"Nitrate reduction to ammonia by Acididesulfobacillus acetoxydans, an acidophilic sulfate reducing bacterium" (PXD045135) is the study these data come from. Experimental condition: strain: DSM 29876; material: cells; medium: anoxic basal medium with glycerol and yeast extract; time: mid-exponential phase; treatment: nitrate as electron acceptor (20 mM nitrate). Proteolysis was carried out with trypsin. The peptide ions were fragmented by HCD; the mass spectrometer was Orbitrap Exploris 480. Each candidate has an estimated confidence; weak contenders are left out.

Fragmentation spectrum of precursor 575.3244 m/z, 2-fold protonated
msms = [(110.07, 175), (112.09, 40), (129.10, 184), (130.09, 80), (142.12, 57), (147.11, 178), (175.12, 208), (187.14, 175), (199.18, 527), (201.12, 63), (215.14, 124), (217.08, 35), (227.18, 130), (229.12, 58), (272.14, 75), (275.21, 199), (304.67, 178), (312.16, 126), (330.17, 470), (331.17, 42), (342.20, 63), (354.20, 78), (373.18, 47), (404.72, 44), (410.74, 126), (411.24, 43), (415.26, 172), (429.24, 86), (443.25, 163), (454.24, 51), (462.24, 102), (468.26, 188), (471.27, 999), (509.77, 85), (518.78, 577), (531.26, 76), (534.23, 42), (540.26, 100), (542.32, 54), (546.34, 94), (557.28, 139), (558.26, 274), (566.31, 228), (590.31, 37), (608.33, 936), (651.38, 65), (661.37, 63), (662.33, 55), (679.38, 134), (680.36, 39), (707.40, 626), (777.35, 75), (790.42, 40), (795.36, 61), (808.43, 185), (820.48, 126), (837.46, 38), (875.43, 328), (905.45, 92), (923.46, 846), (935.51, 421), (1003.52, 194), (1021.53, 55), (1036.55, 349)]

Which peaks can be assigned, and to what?
y4	471.27
y5	608.33
y6	707.40
y9 2+	518.78
b3	330.17
y8	935.51
y9	1036.55
y1	175.12
y8 2+	468.26
y5 2+	304.67
a2	187.14
imm(H)	110.07
a4	415.26
b4	443.25
b6	679.38
y7	820.48
y7 2+	410.74
b3-H2O	312.16
b2	215.14
internal TDIV	429.24
y9-H2O 2+	509.77
y6 2+	354.20
b6-H2O	661.37
internal DI-CO	201.12
internal DI	229.12
b5	542.32
y4-NH3	454.24
imm(R-NH3)	112.09
internal TD	217.08

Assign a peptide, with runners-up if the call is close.
- ITDIVHPAQR (confidence 99%)
Likely interfering peptide: IIDFDRDKK, 2+, precursor 575.32. Ions: y1 147.11, b2 227.18, y2 275.21, b3 342.20, y6 808.43, b7 875.43, y7 923.46, b8 1003.52